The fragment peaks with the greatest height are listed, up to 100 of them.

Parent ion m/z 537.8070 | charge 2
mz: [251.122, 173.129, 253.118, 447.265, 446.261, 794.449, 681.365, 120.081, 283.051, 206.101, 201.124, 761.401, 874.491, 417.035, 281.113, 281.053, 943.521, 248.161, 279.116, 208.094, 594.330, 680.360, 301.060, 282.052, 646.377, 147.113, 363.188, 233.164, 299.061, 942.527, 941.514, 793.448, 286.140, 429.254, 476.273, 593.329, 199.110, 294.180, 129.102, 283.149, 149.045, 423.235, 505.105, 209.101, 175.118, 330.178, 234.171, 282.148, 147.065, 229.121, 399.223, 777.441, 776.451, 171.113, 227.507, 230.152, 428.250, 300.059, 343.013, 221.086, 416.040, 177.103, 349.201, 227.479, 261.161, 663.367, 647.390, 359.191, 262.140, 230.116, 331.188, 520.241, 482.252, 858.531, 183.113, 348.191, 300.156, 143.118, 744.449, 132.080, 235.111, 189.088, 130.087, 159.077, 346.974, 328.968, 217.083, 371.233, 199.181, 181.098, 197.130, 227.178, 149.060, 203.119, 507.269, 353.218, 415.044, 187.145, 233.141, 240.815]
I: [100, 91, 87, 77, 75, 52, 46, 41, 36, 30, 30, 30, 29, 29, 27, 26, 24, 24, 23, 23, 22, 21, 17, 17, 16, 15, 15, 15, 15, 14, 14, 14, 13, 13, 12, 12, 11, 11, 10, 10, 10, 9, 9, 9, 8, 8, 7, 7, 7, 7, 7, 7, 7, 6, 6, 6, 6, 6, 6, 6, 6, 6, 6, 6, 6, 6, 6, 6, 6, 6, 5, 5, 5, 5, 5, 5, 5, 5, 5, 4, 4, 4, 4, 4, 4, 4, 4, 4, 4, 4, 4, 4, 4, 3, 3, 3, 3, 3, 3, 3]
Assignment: SLIDGILTDK [near certain]
Modifications: none
Explained intensity: 17%
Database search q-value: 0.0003
From protein: 17beta-estradiol 17-dehydrogenase (HSD17B13, Q29RS1)
Residues: 245-254
Organism: Bos taurus
Precursor neutral mass: 1073.599 Da
Stretches of unproven order: S1-L2, G5-I6
Identified fragments: 173.129 (a2), 201.124 (b2), 761.401 (y7), 874.491 (y8), 646.377 (y6), 147.113 (y1), 363.188 (y3), 476.273 (y4), 129.102 (y1-H2O), 262.140 (y2), 183.113 (b2-H2O), 130.087 (y1-NH3)
Looks chimeric with: MFLSFPTTK (2+, m/z 536.28): 248.161 (y2), 279.116 (b2), 446.261 (y4), 593.329 (y5), 680.360 (y6), 793.448 (y7)

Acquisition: The sample is from Bos taurus. Sample details: strain: Holstein; material: rumen epithelium. Peptides were generated by digestion with trypsin. The measurements used Q Exactive HF as the mass spectrometer and HCD for fragmentation.